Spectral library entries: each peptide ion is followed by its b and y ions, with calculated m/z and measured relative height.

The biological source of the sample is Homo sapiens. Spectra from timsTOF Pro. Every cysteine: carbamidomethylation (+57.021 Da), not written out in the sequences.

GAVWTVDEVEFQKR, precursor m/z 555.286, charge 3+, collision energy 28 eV
414.21(30)(b4) 431.27(47)(y3) 468.25(65)(y7^2+)
515.26(75)(b5) 525.76(58)(y8^2+) 575.30(55)(y9^2+)
578.34(38)(y4) 625.82(100)(y10^2+) 707.38(93)(y5)
718.86(58)(y11^2+) 768.40(40)(y12^2+) 806.45(40)(y6)
858.40(72)(b8) 935.49(32)(y7) 1050.52(26)(y8)
1149.59(34)(y9) 1250.64(21)(y10)

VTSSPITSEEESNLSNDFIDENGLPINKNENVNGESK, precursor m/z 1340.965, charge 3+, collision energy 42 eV
420.21(100)(y4) 585.32(59)(b6) 721.87(46)(y13^2+)
806.92(58)(y15^2+) 985.97(78)(y18^2+) 1361.61(85)(b13)
1624.74(74)(y29^2+) 1668.26(81)(y30^2+)

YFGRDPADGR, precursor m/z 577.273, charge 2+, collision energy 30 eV
515.26(65)(y5) 524.26(50)(b4) 639.29(94)(b5)
807.38(100)(b7) 922.41(54)(b8)

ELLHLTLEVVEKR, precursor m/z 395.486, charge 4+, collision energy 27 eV
303.21(78)(y2) 432.26(100)(y3) 531.32(68)(y4)
630.39(78)(y5) 759.44(77)(y6) 872.52(45)(y7)

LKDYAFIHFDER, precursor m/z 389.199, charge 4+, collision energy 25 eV
304.16(38)(y2) 352.16(77)(y5^2+) 419.19(48)(y3)
566.26(100)(y4) 703.32(34)(y5)

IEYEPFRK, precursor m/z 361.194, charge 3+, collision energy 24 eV
303.21(59)(y2) 338.69(58)(y5^2+) 450.28(100)(y3)
547.34(64)(y4) 676.38(98)(y5) 839.44(40)(y6)

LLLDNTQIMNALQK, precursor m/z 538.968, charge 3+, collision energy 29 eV
227.18(59)(b2) 275.17(61)(y2) 388.26(44)(y3)
455.29(52)(b4) 459.29(30)(y4) 569.33(70)(b5)
573.34(100)(y5) 580.81(60)(y10^2+) 670.38(45)(b6)
704.38(91)(y6) 798.44(68)(b7) 817.46(76)(y7)
945.52(32)(y8) 1275.64(32)(y11)

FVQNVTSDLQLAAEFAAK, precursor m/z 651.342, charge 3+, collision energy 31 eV
531.30(100)(y10^2+) 565.30(77)(y5) 588.31(49)(b5)
636.34(67)(y6) 689.36(76)(b6) 707.37(65)(y7)
820.46(73)(y8) 891.42(46)(b8) 948.51(31)(y9)

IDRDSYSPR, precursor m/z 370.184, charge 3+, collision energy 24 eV
272.17(47)(y2) 359.20(22)(y3) 385.22(8)(b3)
440.72(4)(y7^2+) 498.23(100)(y8^2+) 500.25(21)(b4)
522.27(28)(y4) 587.28(32)(b5) 609.30(30)(y5)
724.33(10)(y6)

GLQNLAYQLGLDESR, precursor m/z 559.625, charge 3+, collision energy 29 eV
262.15(13)(y2) 299.17(17)(b3) 391.19(22)(y3)
413.21(23)(b4) 506.22(36)(y4) 526.30(32)(b5)
576.29(25)(y10^2+) 597.34(30)(b6) 619.30(30)(y5)
676.33(100)(y6) 760.40(26)(b7) 789.41(32)(y7)
888.46(17)(b8) 917.47(22)(y8) 1001.54(22)(b9)
1080.53(20)(y9) 1151.57(18)(y10)

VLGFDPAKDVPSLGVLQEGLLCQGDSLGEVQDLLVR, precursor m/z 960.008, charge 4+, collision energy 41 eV
213.16(56)(b2) 274.19(46)(y2) 372.22(100)(y6^2+)
387.27(29)(y3) 472.25(49)(b9^2+) 500.36(50)(y4)
532.28(42)(b5) 615.38(19)(y5) 698.88(48)(b14^2+)
743.44(42)(y6) 748.41(64)(b15^2+) 804.95(81)(b16^2+)
842.51(24)(y7) 844.92(62)(y15^2+) 868.98(62)(b17^2+)
943.49(40)(b9) 962.01(60)(b19^2+) 971.55(18)(y8)
1018.56(66)(b20^2+) 1028.57(81)(y9) 1042.56(45)(b10)
1115.06(61)(y20^2+) 1141.66(49)(y10) 1495.82(7)(b15)

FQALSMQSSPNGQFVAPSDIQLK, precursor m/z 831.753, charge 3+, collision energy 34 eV
276.13(42)(b2) 347.17(70)(b3) 388.26(82)(y3)
400.73(85)(y7^2+) 436.25(76)(y8^2+) 460.26(70)(b4)
501.34(88)(y4) 547.29(44)(b5) 616.37(36)(y5)
623.35(53)(y11^2+) 651.86(68)(y12^2+) 678.33(7)(b6)
703.40(62)(y6) 757.40(79)(y14^2+) 800.45(78)(y7)
800.92(54)(y15^2+) 806.39(36)(b7) 871.49(40)(y8)
893.42(59)(b8) 908.47(40)(y17^2+) 970.56(100)(y9)
980.45(45)(b9) 1117.63(38)(y10) 1376.63(29)(b13)